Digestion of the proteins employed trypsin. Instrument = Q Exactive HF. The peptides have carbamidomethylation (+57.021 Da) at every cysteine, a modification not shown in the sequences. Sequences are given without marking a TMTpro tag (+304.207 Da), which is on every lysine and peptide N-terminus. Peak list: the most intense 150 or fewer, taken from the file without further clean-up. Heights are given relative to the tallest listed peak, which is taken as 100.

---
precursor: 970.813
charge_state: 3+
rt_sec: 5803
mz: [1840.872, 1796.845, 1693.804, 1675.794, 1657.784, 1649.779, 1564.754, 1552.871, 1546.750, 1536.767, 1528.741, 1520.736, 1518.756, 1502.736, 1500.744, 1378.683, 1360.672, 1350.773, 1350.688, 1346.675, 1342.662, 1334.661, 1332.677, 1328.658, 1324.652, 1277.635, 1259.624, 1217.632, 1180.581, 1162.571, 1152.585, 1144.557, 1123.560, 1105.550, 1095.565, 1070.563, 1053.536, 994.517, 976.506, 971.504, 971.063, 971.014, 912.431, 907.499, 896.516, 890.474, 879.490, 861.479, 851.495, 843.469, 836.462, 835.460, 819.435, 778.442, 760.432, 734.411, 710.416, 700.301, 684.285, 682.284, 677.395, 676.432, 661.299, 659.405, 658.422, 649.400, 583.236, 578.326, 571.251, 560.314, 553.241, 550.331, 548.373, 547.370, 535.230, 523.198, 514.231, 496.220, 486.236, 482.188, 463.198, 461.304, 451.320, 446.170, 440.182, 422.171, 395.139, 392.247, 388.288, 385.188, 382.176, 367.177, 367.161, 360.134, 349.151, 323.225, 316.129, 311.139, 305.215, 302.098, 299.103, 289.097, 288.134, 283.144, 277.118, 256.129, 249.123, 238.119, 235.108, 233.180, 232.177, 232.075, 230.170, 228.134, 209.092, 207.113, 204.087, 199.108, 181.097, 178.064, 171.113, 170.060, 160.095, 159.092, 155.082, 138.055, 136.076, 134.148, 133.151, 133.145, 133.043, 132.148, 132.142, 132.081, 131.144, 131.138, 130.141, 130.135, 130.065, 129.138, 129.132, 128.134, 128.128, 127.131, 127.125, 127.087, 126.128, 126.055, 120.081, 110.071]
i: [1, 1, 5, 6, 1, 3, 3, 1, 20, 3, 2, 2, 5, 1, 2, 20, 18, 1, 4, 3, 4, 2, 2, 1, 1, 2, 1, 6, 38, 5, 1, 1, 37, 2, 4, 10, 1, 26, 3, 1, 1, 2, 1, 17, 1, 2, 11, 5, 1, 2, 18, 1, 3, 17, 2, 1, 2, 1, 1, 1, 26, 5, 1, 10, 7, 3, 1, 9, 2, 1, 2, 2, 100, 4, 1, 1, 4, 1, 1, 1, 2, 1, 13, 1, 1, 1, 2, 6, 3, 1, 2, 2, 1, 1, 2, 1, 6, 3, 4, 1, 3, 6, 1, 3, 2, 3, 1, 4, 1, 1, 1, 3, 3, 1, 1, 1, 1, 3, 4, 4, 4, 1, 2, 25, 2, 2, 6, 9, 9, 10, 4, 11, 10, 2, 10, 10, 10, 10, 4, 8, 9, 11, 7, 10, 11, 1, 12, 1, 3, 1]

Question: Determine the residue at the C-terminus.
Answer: K = lysine.

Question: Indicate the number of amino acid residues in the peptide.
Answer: Number of residues: 19.

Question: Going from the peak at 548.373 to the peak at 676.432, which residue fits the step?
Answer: Spacing 128.059 -> glutamine (Q), residue mass 128.059.

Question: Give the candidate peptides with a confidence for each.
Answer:
  SWVTTDEGPTWEFYACQPK | high

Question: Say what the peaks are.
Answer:
- 120.081: immonium F
- 126.128: reporter
- 127.087: internal-GP-CO
- 127.125: reporter
- 127.131: reporter
- 128.128: reporter
- 128.134: reporter
- 129.132: reporter
- 129.138: reporter
- 130.135: reporter
- 130.141: reporter
- 131.138: reporter
- 131.144: reporter
- 132.142: reporter
- 132.148: reporter
- 133.043: immonium C(cam)
- 133.145: reporter
- 133.151: reporter
- 134.148: reporter
- 136.076: immonium Y
- 155.082: internal-GP
- 159.092: immonium W
- 160.095: immonium W iso1
- 171.113: internal-PT-CO
- 181.097: internal-PT-H2O
- 199.108: internal-PT
- 207.113: internal-YA-CO
- 232.075: internal-AC
- 235.108: internal-YA
- 238.119: internal-GPT-H2O
- 249.123: internal-EF-CO
- 256.129: internal-GPT
- 277.118: internal-EF
- 283.144: internal-FY-CO
- 288.134: internal-TW
- 289.097: internal-CQ
- 302.098: internal-DEG
- 305.215: tag ion
- 311.139: internal-FY
- 316.129: internal-WE
- 360.134: internal-ACQ
- 367.177: internal-PTW-H2O
- 382.176: internal-FYA
- 385.188: internal-PTW
- 392.247: b1
- 395.139: internal-YAC
- 422.171: internal-EFY-H2O
- 440.182: internal-EFY
- 451.320: y1
- 463.198: internal-WEF
- 514.231: internal-PTWE
- 523.198: internal-YACQ
- 548.373: y2
- 550.331: a2
- 560.314: b2-H2O
- 578.326: b2
- 649.400: a3
- 658.422: y3-H2O
- 659.405: y3-NH3
- 661.299: internal-PTWEF
- 676.432: y3
- 677.395: b3
- 760.432: b4-H2O
- 778.442: b4
- 819.435: y4-NH3
- 836.462: y4
- 851.495: a5
- 861.479: b5-H2O
- 879.490: b5
- 890.474: y5-NH3
- 907.499: y5
- 976.506: b6-H2O
- 994.517: b6
- 1053.536: y6-NH3
- 1070.563: y6
- 1095.565: a7
- 1105.550: b7-H2O
- 1123.560: b7
- 1152.585: a8
- 1162.571: b8-H2O
- 1180.581: b8
- 1217.632: y7
- 1259.624: b9-H2O
- 1277.635: b9
- 1328.658: y8-H2O
- 1346.675: y8
- 1350.688: a10
- 1360.672: b10-H2O
- 1378.683: b10
- 1536.767: a11
- 1546.750: b11-H2O
- 1564.754: b11
- 1675.794: b12-H2O
- 1693.804: b12
- 1840.872: b13

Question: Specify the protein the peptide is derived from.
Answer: Netrin G2 (Ntng2, A0A8I5ZVI0), residues 24 to 42.

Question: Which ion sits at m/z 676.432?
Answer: Ion y3 is the peak at m/z 676.432: the last 3 residues (QPK), charge 1+.

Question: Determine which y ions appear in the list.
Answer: y1, y2, y3, y4, y5, y6, y7 and y8.

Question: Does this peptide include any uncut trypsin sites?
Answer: The peptide contains none.